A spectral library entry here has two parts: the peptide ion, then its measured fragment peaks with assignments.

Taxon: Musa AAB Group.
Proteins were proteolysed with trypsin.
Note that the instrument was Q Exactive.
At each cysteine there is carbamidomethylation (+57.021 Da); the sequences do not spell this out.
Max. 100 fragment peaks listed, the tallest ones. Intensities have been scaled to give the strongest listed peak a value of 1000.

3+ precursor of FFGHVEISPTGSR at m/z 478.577
[102.055, 42] "immonium E"
[103.054, 38]
[104.053, 24]
[110.071, 192] "immonium H"
[120.081, 1000] "immonium F"
[127.086, 24]
[129.102, 300]
[130.092, 38]
[136.075, 58]
[141.093, 26]
[145.092, 31]
[147.112, 39]
[157.099, 121]
[158.091, 50] "y1-NH3"
[159.092, 45]
[167.093, 61] "GH-CO internal"
[171.125, 70]
[173.107, 64]
[175.119, 141] "y1"
[178.061, 23]
[185.119, 65]
[187.110, 35]
[195.087, 148] "GH internal"
[197.128, 27]
[199.158, 114]
[201.124, 43] "IS internal"
[215.139, 119] "EI-CO internal"
[221.128, 53]
[225.122, 37] "EI-H2O internal"
[226.123, 39]
[227.155, 29]
[229.118, 27] "VE internal"
[232.140, 68]
[237.134, 31] "HV internal"
[243.133, 93] "EI internal"
[259.140, 350] "y5++"
[260.181, 37]
[267.149, 139] "a2"
[270.182, 37]
[277.118, 31]
[290.145, 30]
[294.155, 83] "GHV internal"
[295.145, 24] "b2"
[302.147, 32] "y3-NH3"
[302.656, 25] "y6++"
[303.155, 25]
[319.172, 155] "y3"
[324.184, 32]
[342.164, 108]
[343.159, 31] "SPTG internal"
[345.173, 25]
[359.171, 61] "b6++"
[389.211, 32]
[401.716, 44]
[402.211, 31] "y4-H2O"
[420.219, 304] "y4"
[423.197, 61] "GHVE internal"
[430.204, 56]
[441.225, 35] "FGHV internal"
[455.234, 30]
[460.248, 23]
[461.226, 56] "a4"
[466.741, 25]
[489.222, 59] "b4"
[499.262, 82] "y5-H2O"
[500.248, 42] "y5-NH3"
[502.300, 27]
[503.304, 37]
[517.272, 739] "y5"
[524.252, 44]
[536.280, 22]
[541.781, 24] "y10++"
[542.274, 24]
[560.293, 41] "a5"
[562.254, 54]
[570.267, 77]
[575.277, 30]
[580.797, 28]
[586.295, 37] "y6-H2O"
[588.292, 88] "b5"
[604.303, 160] "y6"
[616.341, 143]
[623.311, 26]
[631.341, 28]
[632.344, 46]
[637.341, 31]
[683.342, 23]
[689.336, 31] "a6"
[691.299, 41]
[715.408, 66]
[717.328, 188] "b6"
[733.362, 25]
[779.418, 36]
[802.419, 23] "a7"
[804.380, 58]
[830.419, 72] "b7"
[846.432, 65] "y8"
[918.442, 25]
[945.502, 44] "y9"
[946.491, 25]
Probability correct: 0.99

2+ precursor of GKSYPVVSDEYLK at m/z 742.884
[110.072, 21]
[120.081, 89]
[126.055, 16]
[129.102, 807] "y1-H2O"
[130.095, 162]
[133.048, 53]
[136.075, 163] "immonium Y"
[141.102, 55]
[143.104, 39]
[147.113, 171] "y1"
[151.086, 16]
[157.118, 29]
[167.056, 16]
[168.114, 45] "b2-H2O"
[169.112, 118]
[171.113, 60]
[173.092, 20]
[175.118, 87]
[178.053, 24]
[181.097, 18]
[183.113, 27]
[186.123, 604] "b2"
[197.128, 79] "PV internal"
[200.103, 27]
[203.103, 49]
[204.134, 20]
[210.026, 16]
[215.121, 38]
[217.082, 16]
[223.108, 71]
[228.134, 123]
[229.119, 51]
[231.098, 43]
[237.135, 20]
[238.120, 46]
[244.115, 75]
[246.146, 53]
[251.083, 36]
[255.144, 170] "b3-H2O"
[260.196, 116] "y2"
[261.203, 17]
[262.105, 40]
[273.156, 162] "b3"
[290.080, 25]
[296.198, 55] "PVV internal"
[299.063, 48]
[304.167, 16]
[335.137, 66]
[336.137, 17]
[373.188, 46]
[383.230, 16] "PVVS internal"
[389.182, 55]
[390.215, 64]
[400.194, 18]
[401.184, 48]
[405.108, 72]
[407.192, 129]
[408.225, 118] "a4"
[418.208, 113] "b4-H2O"
[423.260, 53] "y3"
[436.218, 318] "b4"
[454.212, 20]
[495.172, 22] "SDEY internal"
[498.257, 22] "PVVSD internal"
[501.316, 25]
[525.280, 45] "y9++"
[534.291, 16] "y4-H2O"
[552.302, 97] "y4"
[572.233, 17]
[594.244, 18]
[606.821, 16]
[627.303, 23]
[630.357, 17]
[661.303, 68]
[696.369, 17]
[740.409, 299]
[754.360, 157] "y6"
[762.358, 25]
[790.364, 50]
[791.355, 20]
[832.420, 23]
[853.431, 117] "y7"
[903.449, 27]
[909.412, 61]
[933.466, 43] "b9"
[949.516, 126]
[952.494, 61] "y8"
[1006.528, 119]
[1008.517, 20]
[1025.420, 17]
[1031.526, 17]
[1049.549, 1000] "y9"
[1062.513, 19] "b10"
[1077.523, 23]
[1212.605, 109] "y10"
[1226.556, 16]
[1236.516, 16]
[1255.534, 17]
[1299.649, 235] "y11"
[1338.649, 16] "b12"
Probability correct: 0.99